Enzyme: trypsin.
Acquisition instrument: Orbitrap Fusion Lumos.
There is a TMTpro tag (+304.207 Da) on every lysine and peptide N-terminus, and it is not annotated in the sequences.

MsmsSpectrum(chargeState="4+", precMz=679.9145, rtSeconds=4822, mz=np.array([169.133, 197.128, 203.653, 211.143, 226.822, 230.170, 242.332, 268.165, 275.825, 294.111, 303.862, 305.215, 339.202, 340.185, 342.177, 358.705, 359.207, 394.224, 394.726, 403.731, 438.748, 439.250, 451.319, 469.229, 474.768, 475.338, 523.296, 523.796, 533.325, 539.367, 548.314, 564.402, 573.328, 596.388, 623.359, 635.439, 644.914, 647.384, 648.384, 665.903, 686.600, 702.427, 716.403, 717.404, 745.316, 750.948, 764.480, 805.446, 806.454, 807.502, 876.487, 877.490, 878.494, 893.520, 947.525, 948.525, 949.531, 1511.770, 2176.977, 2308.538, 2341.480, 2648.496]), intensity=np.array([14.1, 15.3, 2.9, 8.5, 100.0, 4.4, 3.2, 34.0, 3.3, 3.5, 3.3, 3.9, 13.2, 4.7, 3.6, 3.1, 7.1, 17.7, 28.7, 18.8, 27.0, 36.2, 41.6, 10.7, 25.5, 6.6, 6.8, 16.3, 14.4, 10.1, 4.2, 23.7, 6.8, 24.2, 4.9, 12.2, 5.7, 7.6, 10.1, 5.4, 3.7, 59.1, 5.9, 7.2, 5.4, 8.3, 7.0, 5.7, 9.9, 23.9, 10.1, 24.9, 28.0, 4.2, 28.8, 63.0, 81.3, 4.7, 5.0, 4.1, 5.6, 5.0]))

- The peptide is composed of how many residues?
  Residue count: 16.

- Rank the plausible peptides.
  #1 VKIQNPDPLPLEEAIK: 0.99

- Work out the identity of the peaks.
  305.215 whole tag, 340.185 internal PLE, 438.748 y5-NH3++, 451.319 y1, 469.229 internal PLEE, 475.338 b3++, 539.367 b4++, 564.402 y2, 596.388 b5++, 635.439 y3, 644.914 b6++, 702.427 b7++, 750.948 b8++, 764.480 y4, 807.502 b9++, 893.520 y5

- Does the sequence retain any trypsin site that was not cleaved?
  Missed cleavages: 1; C-terminal to K2.